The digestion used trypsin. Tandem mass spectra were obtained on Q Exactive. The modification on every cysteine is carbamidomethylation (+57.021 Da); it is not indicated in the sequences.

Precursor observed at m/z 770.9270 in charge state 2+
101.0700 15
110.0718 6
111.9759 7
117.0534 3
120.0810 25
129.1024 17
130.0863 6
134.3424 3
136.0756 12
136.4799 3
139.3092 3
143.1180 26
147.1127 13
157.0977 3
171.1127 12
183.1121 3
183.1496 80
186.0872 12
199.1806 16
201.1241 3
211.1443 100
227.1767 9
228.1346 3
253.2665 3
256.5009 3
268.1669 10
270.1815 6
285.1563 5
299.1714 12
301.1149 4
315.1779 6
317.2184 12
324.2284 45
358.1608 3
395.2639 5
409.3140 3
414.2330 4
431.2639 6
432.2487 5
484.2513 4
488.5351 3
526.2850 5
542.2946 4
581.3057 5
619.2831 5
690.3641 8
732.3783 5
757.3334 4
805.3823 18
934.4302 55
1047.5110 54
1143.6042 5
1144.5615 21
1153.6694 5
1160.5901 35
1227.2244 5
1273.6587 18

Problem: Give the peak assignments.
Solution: 147.1127 [y1+]; 317.2184 [y3+]; 431.2639 [y4+]; 690.3641 [y6+]; 805.3823 [y7+]; 934.4302 [y8+]; 1047.5110 [y9+]; 1160.5901 [y10+]; 1273.6587 [y11+]; 171.1127 [b2+]; 268.1669 [b3+]; 129.1024 [y1-H2O+]; 130.0863 [y1-NH3+]; 414.2330 [y4-NH3+]; 542.2946 [y5-NH3+]; 143.1180 [a2+]; 285.1563 [internal NGL]; 324.2284 [internal PLL]; 358.1608 [internal IED]; 101.0700 [immonium Q]

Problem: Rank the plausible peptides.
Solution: AVPLLIEDMQNGLK - secure, 99%

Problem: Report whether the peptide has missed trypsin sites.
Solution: It has none.

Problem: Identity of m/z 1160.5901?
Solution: m/z 1160.5901 is labelled y10+, which refers to the last 10 residues (LIEDMQNGLK), charge 1+.

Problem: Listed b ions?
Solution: b2 and b3.